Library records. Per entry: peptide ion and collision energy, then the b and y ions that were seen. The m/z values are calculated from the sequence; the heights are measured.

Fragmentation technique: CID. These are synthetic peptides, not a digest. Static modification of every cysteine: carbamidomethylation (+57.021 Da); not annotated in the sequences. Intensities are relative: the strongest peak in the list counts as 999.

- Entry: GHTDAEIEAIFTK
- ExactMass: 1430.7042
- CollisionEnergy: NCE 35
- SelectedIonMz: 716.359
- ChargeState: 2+
"MZ","intensity","label"
"248.160","6","y_2"
"296.135","57","b_3"
"395.229","25","y_3"
"411.162","56","b_4"
"411.242","56","y_7^2+"
"427.188","9","b_8^2+"
"482.199","49","b_5"
"508.313","19","y_4"
"519.249","5","b_10^2+"
"568.795","14","y_10^2+"
"579.350","60","y_5"
"592.783","8","b_11^2+"
"611.242","119","b_6"
"619.319","15","y_11^2+"
"643.307","40","b_12^2+"
"687.849","186","y_12^2+"
"708.393","999","y_6"
"724.326","47","b_7"
"821.477","93","y_7"
"853.369","86","b_8"
"924.406","76","b_9"
"950.519","79","y_8"
"1021.556","57","y_9"
"1037.490","124","b_10"
"1136.583","125","y_10"
"1184.558","15","b_11"
"1237.631","198","y_11"
"1285.606","35","b_12"
$$$$

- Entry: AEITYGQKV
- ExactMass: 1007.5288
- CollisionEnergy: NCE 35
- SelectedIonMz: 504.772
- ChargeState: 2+
"MZ","intensity","label"
"201.087","610","b_2"
"216.134","4","y_4^2+"
"246.181","199","y_2"
"314.171","432","b_3"
"348.190","4","y_6^2+"
"374.240","39","y_3"
"404.732","383","y_7^2+"
"415.219","345","b_4"
"431.261","553","y_4"
"446.232","216","b_8^2+"
"469.253","65","y_8^2+"
"578.282","319","b_5"
"594.325","532","y_5"
"635.304","38","b_6"
"695.372","999","y_6"
"763.362","323","b_7"
"808.456","947","y_7"
"891.457","287","b_8"
"937.499","8","y_8"
$$$$

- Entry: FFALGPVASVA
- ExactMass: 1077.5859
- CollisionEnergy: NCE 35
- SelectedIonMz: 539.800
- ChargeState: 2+
"MZ","intensity","label"
"189.123","75","y_2"
"276.155","146","y_3"
"295.144","158","b_2"
"347.193","286","y_4"
"366.181","318","b_3"
"446.261","153","y_5"
"479.265","844","b_4"
"536.287","4","b_5"
"543.314","8","y_6"
"600.335","999","y_7"
"633.340","48","b_6"
"713.419","258","y_8"
"732.408","574","b_7"
"784.456","35","y_9"
"803.445","430","b_8"
"890.477","299","b_9"
"931.525","46","y_10"
"989.545","221","b_10"
$$$$

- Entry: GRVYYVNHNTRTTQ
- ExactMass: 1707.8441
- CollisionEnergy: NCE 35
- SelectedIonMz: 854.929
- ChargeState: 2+
"MZ","intensity","label"
"248.124","9","y_2"
"313.198","82","b_3"
"349.172","33","y_3"
"429.215","12","y_7^2+"
"476.262","208","b_4"
"486.236","51","y_8^2+"
"495.251","79","b_8^2+"
"505.273","152","y_4"
"535.771","58","y_9^2+"
"552.273","272","b_9^2+"
"602.797","124","b_10^2+"
"606.321","382","y_5"
"617.302","187","y_10^2+"
"639.325","313","b_5"
"680.847","883","b_11^2+"
"698.834","162","y_11^2+"
"720.363","556","y_6"
"731.371","299","b_12^2+"
"738.393","771","b_6"
"748.368","195","y_12^2+"
"781.895","550","b_13^2+"
"826.419","163","y_13^2+"
"857.422","80","y_7"
"971.465","999","y_8"
"989.495","563","b_8"
"1070.534","775","y_9"
"1103.538","423","b_9"
"1204.586","119","b_10"
"1233.597","510","y_10"
"1360.687","17","b_11"
"1396.660","381","y_11"
"1461.735","9","b_12"
"1495.729","549","y_12"
$$$$

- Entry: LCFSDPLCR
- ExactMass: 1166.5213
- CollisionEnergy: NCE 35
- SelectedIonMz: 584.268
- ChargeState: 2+
"MZ","intensity","label"
"175.119","10","y_1"
"274.122","313","b_2"
"335.150","28","y_2"
"374.176","2","y_6^2+"
"421.190","107","b_3"
"447.711","20","y_7^2+"
"508.222","46","b_4"
"527.726","206","y_8^2+"
"545.286","397","y_4"
"623.249","200","b_5"
"660.313","137","y_5"
"720.302","2","b_6"
"747.345","319","y_6"
"833.386","29","b_7"
"894.414","999","y_7"
"993.417","39","b_8"
"1054.444","16","y_8"
$$$$

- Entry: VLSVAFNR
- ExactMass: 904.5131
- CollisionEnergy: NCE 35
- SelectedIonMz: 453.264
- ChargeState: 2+
"MZ","intensity","label"
"175.119","8","y_1"
"213.160","200","b_2"
"254.137","4","y_4^2+"
"289.162","19","y_2"
"300.192","60","b_3"
"347.188","23","y_6^2+"
"399.260","183","b_4"
"403.730","42","y_7^2+"
"436.230","217","y_3"
"470.297","72","b_5"
"507.267","999","y_4"
"606.336","88","y_5"
"617.366","10","b_6"
"693.368","615","y_6"
"731.409","4","b_7"
"806.452","12","y_7"
$$$$

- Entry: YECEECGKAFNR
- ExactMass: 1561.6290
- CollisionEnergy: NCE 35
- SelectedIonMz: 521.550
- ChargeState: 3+
"MZ","intensity","label"
"175.119","1","y_1"
"254.137","2","y_4^2+"
"289.162","3","y_2"
"293.113","141","b_2"
"318.185","3","y_5^2+"
"346.696","11","y_6^2+"
"426.711","41","y_7^2+"
"436.230","15","y_3"
"453.144","33","b_3"
"491.232","39","y_8^2+"
"507.267","33","y_4"
"555.753","114","y_9^2+"
"564.210","5","b_9^2+"
"582.186","7","b_4"
"635.769","999","y_10^2+"
"692.384","13","y_6"
"694.766","2","b_11^2+"
"700.290","140","y_11^2+"
"711.229","5","b_5"
"852.414","4","y_7"
"871.260","2","b_6"
"928.281","2","b_7"
"981.457","2","y_8"
"1056.376","1","b_8"
"1110.500","1","y_9"
$$$$

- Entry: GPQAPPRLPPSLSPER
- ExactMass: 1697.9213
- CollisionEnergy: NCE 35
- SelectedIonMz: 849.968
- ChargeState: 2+
"MZ","intensity","label"
"283.140","76","b_3"
"304.162","30","y_2"
"354.177","161","b_4"
"401.214","158","y_3"
"409.238","72","b_8^2+"
"451.230","77","b_5"
"457.764","33","b_9^2+"
"488.246","109","y_4"
"498.280","42","y_9^2+"
"506.290","94","b_10^2+"
"548.283","87","b_6"
"549.806","63","b_11^2+"
"576.330","154","y_10^2+"
"601.330","152","y_5"
"606.348","120","b_12^2+"
"649.864","139","b_13^2+"
"673.383","697","y_12^2+"
"688.362","261","y_6"
"698.391","68","b_14^2+"
"704.384","540","b_7"
"708.902","562","y_13^2+"
"772.931","461","y_14^2+"
"785.415","314","y_7"
"821.457","671","y_15^2+"
"882.468","999","y_8"
"914.521","103","b_9"
"995.552","750","y_9"
"1011.573","81","b_10"
"1098.605","88","b_11"
"1151.653","54","y_10"
"1211.690","601","b_12"
"1248.706","84","y_11"
"1298.722","293","b_13"
"1345.759","58","y_12"
"1395.774","73","b_14"
"1416.796","19","y_13"
"1524.817","933","b_15"
"1544.854","44","y_14"
$$$$

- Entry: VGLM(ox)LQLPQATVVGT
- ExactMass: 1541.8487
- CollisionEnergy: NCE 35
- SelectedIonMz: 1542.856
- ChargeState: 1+
"MZ","intensity","label"
"530.301","22","b_5"
"547.309","5","y_6"
"658.359","44","b_6"
"675.367","7","y_7"
"771.443","284","b_7"
"772.420","999","y_8"
"868.496","23","b_8"
"885.504","144","y_9"
"996.555","53","b_9"
"1013.563","16","y_10"
"1067.592","137","b_10"
"1126.647","42","y_11"
"1168.639","96","b_11"
"1267.708","251","b_12"
"1273.682","12","y_12"
"1366.776","241","b_13"
"1386.766","7","y_13"
"1423.798","60","b_14"
"1443.788","17","y_14"
$$$$

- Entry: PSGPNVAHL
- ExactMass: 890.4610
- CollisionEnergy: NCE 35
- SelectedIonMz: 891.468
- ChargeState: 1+
"MZ","intensity","label"
"269.161","35","y_2"
"339.166","11","b_4"
"340.198","37","y_3"
"439.266","49","y_4"
"453.209","59","b_5"
"552.278","275","b_6"
"553.309","19","y_5"
"623.315","347","b_7"
"650.362","159","y_6"
"707.383","440","y_7"
"760.374","999","b_8"
"794.416","102","y_8"
$$$$

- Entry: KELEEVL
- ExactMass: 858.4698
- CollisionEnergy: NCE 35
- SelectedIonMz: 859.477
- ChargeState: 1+
"MZ","intensity","label"
"258.145","297","b_2"
"360.213","167","y_3"
"371.229","432","b_3"
"489.255","103","y_4"
"500.271","473","b_4"
"602.340","718","y_5"
"629.314","638","b_5"
"728.383","999","b_6"
"731.382","949","y_6"
$$$$

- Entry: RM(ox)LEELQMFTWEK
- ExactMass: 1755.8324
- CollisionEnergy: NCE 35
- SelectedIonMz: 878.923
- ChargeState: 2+
"MZ","intensity","label"
"276.155","172","y_2"
"304.144","15","b_2"
"417.228","187","b_3"
"421.199","25","y_6^2+"
"458.731","35","b_7^2+"
"462.235","549","y_3"
"524.252","162","b_8^2+"
"546.270","306","b_4"
"563.282","678","y_4"
"597.786","95","b_9^2+"
"606.292","72","y_9^2+"
"648.310","185","b_10^2+"
"670.813","30","y_10^2+"
"675.313","348","b_5"
"710.351","519","y_5"
"727.355","99","y_11^2+"
"741.349","121","b_11^2+"
"788.397","338","b_6"
"800.873","109","y_12^2+"
"805.871","328","b_12^2+"
"841.391","500","y_6"
"916.456","624","b_7"
"969.450","143","y_7"
"1047.496","639","b_8"
"1082.534","478","y_8"
"1194.565","999","b_9"
"1211.577","404","y_9"
"1295.612","779","b_10"
"1340.619","45","y_10"
"1453.703","111","y_11"
"1481.692","504","b_11"
"1600.739","111","y_12"
"1610.734","406","b_12"
$$$$

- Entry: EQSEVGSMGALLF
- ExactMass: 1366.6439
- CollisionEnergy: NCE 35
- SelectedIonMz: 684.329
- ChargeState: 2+
"MZ","intensity","label"
"258.108","11","b_2"
"279.170","227","y_2"
"345.140","32","b_3"
"392.254","78","y_3"
"463.292","28","y_4"
"474.183","200","b_4"
"520.313","245","y_5"
"573.251","745","b_5"
"630.273","429","b_6"
"651.353","279","y_6"
"717.305","182","b_7"
"738.385","129","y_7"
"795.407","999","y_8"
"848.345","338","b_8"
"894.475","406","y_9"
"905.367","34","b_9"
"976.404","291","b_10"
"1023.518","39","y_10"
"1089.488","737","b_11"
"1110.550","7","y_11"
"1202.572","140","b_12"
$$$$

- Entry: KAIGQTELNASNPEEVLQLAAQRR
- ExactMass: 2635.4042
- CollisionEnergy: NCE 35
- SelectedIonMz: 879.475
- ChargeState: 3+
"MZ","intensity","label"
"265.662","1","y_4^2+"
"300.179","2","b_6^2+"
"301.180","1","y_5^2+"
"313.223","25","b_3"
"331.220","3","y_2"
"370.245","12","b_4"
"421.243","4","b_8^2+"
"459.279","5","y_3"
"478.264","22","b_9^2+"
"478.293","22","y_8^2+"
"498.303","32","b_5"
"513.783","26","b_10^2+"
"527.828","34","y_9^2+"
"530.316","10","y_4"
"557.299","12","b_11^2+"
"592.349","48","y_10^2+"
"599.351","32","b_6"
"601.353","15","y_5"
"614.320","10","b_12^2+"
"705.397","142","y_12^2+"
"714.437","35","y_6"
"727.368","13","b_14^2+"
"728.394","67","b_7"
"762.418","122","y_13^2+"
"805.934","280","y_14^2+"
"841.423","333","b_16^2+"
"841.453","333","y_15^2+"
"841.478","333","b_8"
"842.495","68","y_7"
"898.474","560","y_16^2+"
"955.016","690","y_17^2+"
"955.521","690","b_9"
"955.580","690","y_8"
"1018.537","20","b_19^2+"
"1019.537","443","y_18^2+"
"1026.558","32","b_10"
"1054.648","21","y_9"
"1070.061","803","y_19^2+"
"1089.574","7","b_21^2+"
"1113.590","16","b_11"
"1134.091","183","y_20^2+"
"1153.603","116","b_22^2+"
"1162.601","999","y_21^2+"
"1183.691","24","y_10"
"1219.143","429","y_22^2+"
"1227.633","44","b_12"
"1231.654","76","b_23^2+"
"1254.662","350","y_23^2+"
"1312.733","2","y_11"
"1324.686","3","b_13"
"1409.786","6","y_12"
"1453.728","10","b_14"
"1523.829","1","y_13"
"1582.771","6","b_15"
"1681.839","3","b_16"
"1681.898","3","y_15"
"1794.923","3","b_17"
"1795.941","3","y_16"
$$$$